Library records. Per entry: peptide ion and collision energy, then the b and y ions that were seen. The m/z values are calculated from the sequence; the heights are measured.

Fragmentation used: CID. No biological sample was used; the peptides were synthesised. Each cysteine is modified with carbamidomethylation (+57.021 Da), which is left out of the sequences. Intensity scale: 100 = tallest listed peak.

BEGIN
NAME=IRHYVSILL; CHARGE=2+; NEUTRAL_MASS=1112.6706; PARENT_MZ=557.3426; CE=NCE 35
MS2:
[245.186]=11 y2
[335.195]=1 b5²⁺
[378.711]=4 b6²⁺
[435.253]=47 b7²⁺
[445.302]=3 y4
[491.795]=100 b8²⁺
[500.801]=3 y8²⁺
[570.315]=2 b4
[669.383]=12 b5
[756.415]=4 b6
[844.493]=1 y7
[869.499]=25 b7
[982.583]=2 b8
END

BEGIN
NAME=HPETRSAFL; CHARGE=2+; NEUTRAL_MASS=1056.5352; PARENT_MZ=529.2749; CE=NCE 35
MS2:
[235.119]=17 b2
[279.170]=6 y2
[390.193]=3 b7²⁺
[460.745]=100 y8²⁺
[463.728]=26 b8²⁺
[694.388]=9 y6
[779.379]=3 b7
[823.431]=20 y7
[920.484]=37 y8
END

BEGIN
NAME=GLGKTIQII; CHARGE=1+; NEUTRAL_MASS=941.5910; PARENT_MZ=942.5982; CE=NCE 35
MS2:
[356.229]=2 b4
[457.277]=5 b5
[570.361]=23 b6
[587.376]=1 y5
[698.420]=23 b7
[715.471]=2 y6
[772.493]=9 y7
[811.504]=100 b8
END

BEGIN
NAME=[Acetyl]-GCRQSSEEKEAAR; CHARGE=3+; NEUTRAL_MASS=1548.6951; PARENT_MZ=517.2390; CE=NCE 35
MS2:
[175.119]=9 y1
[223.622]=2 y4²⁺
[246.156]=7 y2
[260.070]=2 b2
[272.618]=3 b4²⁺
[287.669]=15 y5²⁺
[316.134]=3 b5²⁺
[317.193]=35 y3
[352.190]=21 y6²⁺
[416.171]=8 b3
[416.712]=4 y7²⁺
[446.236]=100 y4
[460.228]=7 y8²⁺
[488.693]=3 b8²⁺
[503.744]=12 y9²⁺
[544.230]=15 b4
[552.741]=1 b9²⁺
[567.773]=4 y10²⁺
[574.331]=32 y5
[617.262]=20 b10²⁺
[631.262]=19 b5
[645.823]=5 y11²⁺
[652.780]=4 b11²⁺
[688.299]=4 b12²⁺
[703.373]=17 y6
[718.294]=17 b6
[725.839]=4 y12²⁺
[832.416]=7 y7
[847.336]=51 b7
[919.448]=2 y8
[976.379]=29 b8
[1104.474]=1 b9
END

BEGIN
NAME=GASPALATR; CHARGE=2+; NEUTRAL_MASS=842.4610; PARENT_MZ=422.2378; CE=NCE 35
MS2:
[129.066]=3 b2
[175.119]=4 y1
[216.098]=21 b3
[276.167]=12 y2
[313.151]=2 b4
[314.692]=100 y6²⁺
[347.204]=13 y3
[358.208]=91 y7²⁺
[384.188]=3 b5
[393.727]=4 y8²⁺
[460.288]=5 y4
[497.272]=15 b6
[531.325]=5 y5
[568.309]=12 b7
[628.378]=48 y6
[669.357]=2 b8
[715.410]=16 y7
END

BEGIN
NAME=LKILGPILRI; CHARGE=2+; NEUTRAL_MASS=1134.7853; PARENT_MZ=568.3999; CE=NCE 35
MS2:
[242.186]=26 b2
[288.203]=3 y2
[355.270]=34 b3
[401.287]=2 y3
[447.810]=1 y8²⁺
[468.354]=28 b4
[502.853]=17 b9²⁺
[511.858]=35 y9²⁺
[514.371]=1 y4
[525.376]=21 b5
[611.424]=47 y5
[668.445]=100 y6
[735.513]=25 b7
[781.529]=88 y7
[848.597]=2 b8
[894.614]=98 y8
END

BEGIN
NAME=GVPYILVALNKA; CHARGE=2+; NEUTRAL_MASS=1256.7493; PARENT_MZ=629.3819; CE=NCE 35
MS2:
[218.150]=2 y2
[332.193]=3 y3
[417.213]=2 b4
[445.277]=7 y4
[502.811]=2 y9²⁺
[516.314]=18 y5
[530.297]=12 b5
[551.337]=100 y10²⁺
[584.858]=51 b11²⁺
[600.871]=24 y11²⁺
[615.382]=9 y6
[643.381]=20 b6
[728.466]=5 y7
[742.450]=36 b7
[813.487]=9 b8
[841.551]=3 y8
[926.571]=10 b9
[1040.614]=8 b10
[1101.667]=5 y10
END

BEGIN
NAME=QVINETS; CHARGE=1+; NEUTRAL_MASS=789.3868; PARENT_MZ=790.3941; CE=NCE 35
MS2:
[228.134]=2 b2
[336.140]=7 y3
[341.218]=20 b3
[450.183]=18 y4
[455.261]=17 b4
[563.267]=63 y5
[584.304]=95 b5
[685.352]=100 b6
END